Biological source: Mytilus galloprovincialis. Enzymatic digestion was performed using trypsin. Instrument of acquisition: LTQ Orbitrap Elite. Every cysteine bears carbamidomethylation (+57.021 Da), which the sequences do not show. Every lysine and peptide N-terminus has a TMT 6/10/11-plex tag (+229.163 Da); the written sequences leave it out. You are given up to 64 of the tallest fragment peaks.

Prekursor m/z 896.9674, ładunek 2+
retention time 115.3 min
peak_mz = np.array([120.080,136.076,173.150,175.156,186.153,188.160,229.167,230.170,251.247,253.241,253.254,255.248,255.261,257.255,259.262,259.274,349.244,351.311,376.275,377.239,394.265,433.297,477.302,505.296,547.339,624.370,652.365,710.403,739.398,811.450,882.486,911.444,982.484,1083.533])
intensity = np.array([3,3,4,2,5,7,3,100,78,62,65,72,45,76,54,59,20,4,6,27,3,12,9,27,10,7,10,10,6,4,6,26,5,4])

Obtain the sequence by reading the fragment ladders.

Precursor m/z 896.9674 at 2+ works out to 1791.920 Da neutral mass.

y ladder (C-terminus first), start = water + proton (19.018):
y1 376.275: +357.257 = K(+229.16)
y2 433.297: +57.022 = G
y3 547.339: +114.042 = N
y4 710.403: +163.064 = Y
y5 811.450: +101.047 = T
y6 882.486: +71.036 = A
Subtracting the last y ion from MH+: 910.44 = an unassigned stretch

Starting from a proton (1.007), the b series reads from the N-terminus:
b1 377.239: +376.232 = F with the terminal +229.16
b2 505.296: +128.057 = Q
b3 652.365: +147.069 = F
b4 739.398: +87.033 = S
b6 911.444: +172.046 = perhaps D + G (order unknown)
b7 982.484: +71.040 = A
b8 1083.533: +101.049 = T

Reading, N- to C-terminus: FQFS[gap 172.046]ATYNGK (unresolved stretches are given as masses).

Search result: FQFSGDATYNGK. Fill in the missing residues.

172.046: GD, 172.048 by calculation
Its calculated mass is 1791.920 Da, and the precursor gives 1791.920.

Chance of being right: 0.99
Marked peaks:
m/z 230.170: whole tag
m/z 377.239: b1
m/z 505.296: b2
m/z 911.444: b6
m/z 349.244: a1
m/z 433.297: y2
m/z 547.339: y3
m/z 710.403: y4
m/z 652.365: b3
m/z 477.302: a2
m/z 624.370: a3
m/z 376.275: y1
m/z 882.486: y6
m/z 739.398: b4
m/z 982.484: b7
m/z 811.450: y5
m/z 1083.533: b8
m/z 120.080: F immonium
m/z 136.076: Y immonium